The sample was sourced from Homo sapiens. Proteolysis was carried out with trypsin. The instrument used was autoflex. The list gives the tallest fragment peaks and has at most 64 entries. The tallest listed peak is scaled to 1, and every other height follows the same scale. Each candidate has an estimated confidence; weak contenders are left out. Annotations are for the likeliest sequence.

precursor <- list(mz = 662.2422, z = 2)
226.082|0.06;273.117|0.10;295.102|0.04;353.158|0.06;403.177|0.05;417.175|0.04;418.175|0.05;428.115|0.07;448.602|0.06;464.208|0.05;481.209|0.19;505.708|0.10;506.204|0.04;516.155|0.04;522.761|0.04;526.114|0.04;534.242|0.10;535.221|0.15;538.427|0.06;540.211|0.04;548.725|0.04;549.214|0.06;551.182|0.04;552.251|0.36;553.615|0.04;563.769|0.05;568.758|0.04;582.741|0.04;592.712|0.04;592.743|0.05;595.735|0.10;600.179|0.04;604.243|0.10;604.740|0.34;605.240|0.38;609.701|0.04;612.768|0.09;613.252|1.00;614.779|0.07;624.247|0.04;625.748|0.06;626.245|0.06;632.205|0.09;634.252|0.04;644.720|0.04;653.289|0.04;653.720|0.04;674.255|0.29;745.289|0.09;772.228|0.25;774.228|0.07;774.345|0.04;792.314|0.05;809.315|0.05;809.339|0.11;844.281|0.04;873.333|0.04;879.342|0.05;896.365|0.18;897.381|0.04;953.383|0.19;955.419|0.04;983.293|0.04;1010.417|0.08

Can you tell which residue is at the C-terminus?
The residue is glutamine (Q).

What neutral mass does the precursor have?
First m/z − 1.00728, then × 2: 1322.470 Da.

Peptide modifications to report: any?
Yes, the peptide has carbamidomethylation on C8 and phosphorylation on S12.

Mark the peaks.
273.117: y3-98; 353.158: b3; 417.175: y5-98; 428.115: y4; 481.209: b5; 505.708: b11(2+); 534.242: b6-18; 535.221: b6-17; 540.211: b12-98(2+); 552.251: b6; 613.252: p-98(2+); 653.720: p-17(2+); 674.255: y7-98; 745.289: y8-98; 772.228: y7; 792.314: b8-17; 809.339: b8; 879.342: b9-17; 896.365: b9; 953.383: b10; 1010.417: b11

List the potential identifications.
{"QSHGAAPC[Carbamidomethyl]SGGS[Phospho]Q": "99%"}

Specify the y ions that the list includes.
y4 and y7.

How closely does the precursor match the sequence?
Theoretical m/z = 662.2428, thus error = -0.9 ppm.